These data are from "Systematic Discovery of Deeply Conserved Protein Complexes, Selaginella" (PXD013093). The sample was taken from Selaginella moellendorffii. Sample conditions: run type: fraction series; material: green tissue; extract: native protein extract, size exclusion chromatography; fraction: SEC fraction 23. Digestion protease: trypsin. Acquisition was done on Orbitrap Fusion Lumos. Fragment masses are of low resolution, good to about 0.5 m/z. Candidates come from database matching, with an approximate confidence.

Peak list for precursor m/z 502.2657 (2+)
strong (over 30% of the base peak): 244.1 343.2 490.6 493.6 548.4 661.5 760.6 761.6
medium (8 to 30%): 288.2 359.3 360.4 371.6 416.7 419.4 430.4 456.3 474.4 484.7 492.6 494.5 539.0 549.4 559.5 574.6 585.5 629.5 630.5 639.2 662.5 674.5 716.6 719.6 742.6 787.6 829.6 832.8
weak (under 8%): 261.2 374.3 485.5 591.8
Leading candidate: DQVLEMIR (secure, 99%)
Modified residues: none | Chemical formula: C42H74N12O14S | Cleavages seen: 6 of 7 | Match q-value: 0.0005
Labelled peaks:
m/z 244.1: b2
m/z 288.2: y2
m/z 343.2: b3
m/z 419.4: y3
m/z 456.3: b4
m/z 493.6: precursor-18^2+
m/z 548.4: y4
m/z 549.4: y4 isotope
m/z 585.5: b5
m/z 661.5: y5
m/z 662.5: y5 isotope
m/z 716.6: b6
m/z 742.6: y6-18
m/z 760.6: y6
m/z 761.6: y6 isotope
m/z 829.6: b7